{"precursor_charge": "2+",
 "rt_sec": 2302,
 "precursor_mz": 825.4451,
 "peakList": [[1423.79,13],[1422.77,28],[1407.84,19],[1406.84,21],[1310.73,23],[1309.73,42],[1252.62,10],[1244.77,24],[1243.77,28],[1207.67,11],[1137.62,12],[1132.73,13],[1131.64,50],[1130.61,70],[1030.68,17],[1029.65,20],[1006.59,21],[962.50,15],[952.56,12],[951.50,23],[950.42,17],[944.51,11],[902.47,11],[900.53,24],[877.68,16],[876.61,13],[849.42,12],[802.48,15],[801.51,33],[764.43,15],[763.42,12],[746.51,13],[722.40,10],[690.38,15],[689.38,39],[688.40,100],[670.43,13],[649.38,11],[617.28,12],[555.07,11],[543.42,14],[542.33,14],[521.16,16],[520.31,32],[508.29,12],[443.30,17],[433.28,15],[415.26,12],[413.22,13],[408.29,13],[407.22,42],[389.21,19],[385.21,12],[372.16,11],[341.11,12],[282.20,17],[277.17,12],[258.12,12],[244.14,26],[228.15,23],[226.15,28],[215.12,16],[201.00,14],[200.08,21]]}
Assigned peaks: 688.40 -> y6 | 801.51 -> y7 | 900.53 -> y8 | 1029.65 -> y9 | 1130.61 -> y10 | 1406.84 -> y12 | 244.14 -> b2 | 849.42 -> b7 | 962.50 -> b8 | 670.43 -> y6-H2O | 226.15 -> b2-H2O | 944.51 -> b8-H2O | 722.40 -> a6 | 389.21 -> b3-H2O or y3-H2O | 407.22 -> y3 or b3 | 520.31 -> y4 or b4 | 1243.77 -> y11 or b11 | 689.38 -> y6 M+1 | 802.48 -> y7 M+1 | 1030.68 -> y9 M+1 | 1131.64 -> y10 M+1 | 1407.84 -> y12 M+1
Putative peptide: DKYLTEVIPALMEK
Conf.: confident, 99%
Mods: none | Molecular formula: C75H124N16O23S | Mass error: +0.6 ppm | Share of listed intensity explained: 50% | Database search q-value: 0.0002 | Order not fixed by the main ion series: D1-K2, Y3-L4, P9-K14

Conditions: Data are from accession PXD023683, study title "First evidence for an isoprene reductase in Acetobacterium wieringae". Experimental condition: organism: enrichment culture (Acetobacterium wieringae and Comamonas sp.); material: cells; medium: H2/bicarbonate minimal medium; treatment: no isoprene; time: 10 days. Digestion: trypsin. Fragment spectra were generated by HCD and measured on Orbitrap Fusion Lumos. Fragments were measured at unit resolution, so match them within 0.5 m/z.